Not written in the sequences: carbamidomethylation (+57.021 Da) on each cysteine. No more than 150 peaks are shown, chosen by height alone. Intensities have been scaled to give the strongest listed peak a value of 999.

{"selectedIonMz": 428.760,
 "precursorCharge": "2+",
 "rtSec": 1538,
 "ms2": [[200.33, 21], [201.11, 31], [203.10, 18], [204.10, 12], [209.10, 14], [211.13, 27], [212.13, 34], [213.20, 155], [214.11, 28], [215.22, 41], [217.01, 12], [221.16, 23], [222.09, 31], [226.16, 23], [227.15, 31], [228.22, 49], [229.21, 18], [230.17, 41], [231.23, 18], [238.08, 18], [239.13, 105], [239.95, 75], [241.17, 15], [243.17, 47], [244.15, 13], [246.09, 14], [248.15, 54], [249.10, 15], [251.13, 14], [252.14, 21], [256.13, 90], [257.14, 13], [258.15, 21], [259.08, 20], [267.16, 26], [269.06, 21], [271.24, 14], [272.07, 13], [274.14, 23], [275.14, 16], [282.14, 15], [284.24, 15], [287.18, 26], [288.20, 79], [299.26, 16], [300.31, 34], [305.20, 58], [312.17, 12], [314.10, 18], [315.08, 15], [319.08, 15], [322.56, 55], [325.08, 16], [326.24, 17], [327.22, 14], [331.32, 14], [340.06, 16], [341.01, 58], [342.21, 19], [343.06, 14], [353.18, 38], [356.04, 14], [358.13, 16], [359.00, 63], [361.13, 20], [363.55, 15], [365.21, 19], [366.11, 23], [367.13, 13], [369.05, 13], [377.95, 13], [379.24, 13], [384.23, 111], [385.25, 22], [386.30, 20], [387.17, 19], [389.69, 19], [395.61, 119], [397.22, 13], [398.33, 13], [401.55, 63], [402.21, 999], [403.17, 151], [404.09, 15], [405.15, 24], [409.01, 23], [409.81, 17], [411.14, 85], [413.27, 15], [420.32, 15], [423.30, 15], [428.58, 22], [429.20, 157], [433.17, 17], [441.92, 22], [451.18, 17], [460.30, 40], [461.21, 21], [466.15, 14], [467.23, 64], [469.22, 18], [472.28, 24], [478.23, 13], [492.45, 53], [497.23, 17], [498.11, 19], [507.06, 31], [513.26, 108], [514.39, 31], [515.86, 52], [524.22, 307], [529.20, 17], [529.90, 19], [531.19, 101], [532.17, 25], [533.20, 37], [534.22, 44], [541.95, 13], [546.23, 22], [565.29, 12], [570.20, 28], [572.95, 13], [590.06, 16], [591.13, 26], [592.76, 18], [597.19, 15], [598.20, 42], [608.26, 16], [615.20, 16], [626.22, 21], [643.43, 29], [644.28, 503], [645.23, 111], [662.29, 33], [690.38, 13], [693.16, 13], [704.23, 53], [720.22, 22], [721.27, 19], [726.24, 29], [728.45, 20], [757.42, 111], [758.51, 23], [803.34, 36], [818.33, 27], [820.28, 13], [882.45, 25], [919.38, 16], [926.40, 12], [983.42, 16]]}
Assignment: VILEPGTK
How sure: confident, 99%
Competing matches: -
Chemical formula: C39H69N9O12
Monoisotopic mass: 855.5066 Da
Share of listed intensity explained: 41%
Bond coverage: 6 of 7
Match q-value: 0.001
Protein match: Cystathionine beta-lyase PatB (patB, Q08432)
Species: Bacillus subtilis
Observed mass: 855.505 Da
Order not shown by the fragments: T7-K8
Annotated peaks: b2 at 213.20; y2-18 at 230.17; y2 at 248.15; y3-18 at 287.18; y3 at 305.20; y4-18 at 384.23; y4 at 402.21; y4 13C at 403.17; y5-18 at 513.26; y5-18 13C at 514.39; y5 at 531.19; y5 13C at 532.17; b5-18 at 534.22; y6 at 644.28; y6 13C at 645.23; y7 at 757.42; y7 13C at 758.51

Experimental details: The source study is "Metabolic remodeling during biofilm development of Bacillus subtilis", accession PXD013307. Sampled organism(s): Bacillus subtilis subsp. subtilis NCIB 3610 = ATCC 6051 = DSM 10. Sample details: strain: NCIB 3610; material: pellicle biofilm cells; time: 32 h. Digestion of the proteins employed trypsin. The fragmentation method was HCD. Fragment m/z values are accurate only to about 0.5.